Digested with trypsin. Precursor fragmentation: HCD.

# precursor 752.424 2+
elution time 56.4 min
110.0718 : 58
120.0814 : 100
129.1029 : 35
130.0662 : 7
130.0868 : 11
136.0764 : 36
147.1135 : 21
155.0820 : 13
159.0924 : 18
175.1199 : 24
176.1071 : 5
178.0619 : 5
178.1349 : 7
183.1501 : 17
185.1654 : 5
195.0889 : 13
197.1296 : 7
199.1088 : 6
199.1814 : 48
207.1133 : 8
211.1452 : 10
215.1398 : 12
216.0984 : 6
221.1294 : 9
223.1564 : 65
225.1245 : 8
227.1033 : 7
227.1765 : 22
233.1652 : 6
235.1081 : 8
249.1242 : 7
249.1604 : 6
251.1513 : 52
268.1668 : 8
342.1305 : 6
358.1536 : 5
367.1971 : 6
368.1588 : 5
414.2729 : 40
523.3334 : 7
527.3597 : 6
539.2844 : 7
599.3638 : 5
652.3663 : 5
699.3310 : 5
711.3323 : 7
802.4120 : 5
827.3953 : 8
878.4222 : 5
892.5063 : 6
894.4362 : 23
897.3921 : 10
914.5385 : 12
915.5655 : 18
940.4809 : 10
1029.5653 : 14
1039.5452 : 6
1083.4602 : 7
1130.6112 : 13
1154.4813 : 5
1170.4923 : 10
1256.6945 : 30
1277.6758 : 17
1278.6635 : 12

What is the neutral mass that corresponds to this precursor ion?
With 1.00728 as the proton mass, (m/z − 1.00728) × 2 = 1502.833 Da.

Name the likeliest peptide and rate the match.
LIFTDGTQTLGPIK
Match probability: 99%

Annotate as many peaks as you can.
147.1135  y1
414.2729  y4
527.3597  y5
914.5385  y9
1029.5653  y10
1130.6112  y11
1277.6758  y12
227.1765  b2
129.1029  y1-H2O
130.0868  y1-NH3
199.1814  a2
268.1668  internal LGP
120.0814  F immonium
Another precursor seems to contribute: FSVSGEGEGDATYGK [z=2] - b2 235.1081, y3 367.1971, y5 539.2844, y7 711.3323, y11 1083.4602, y12 1170.4923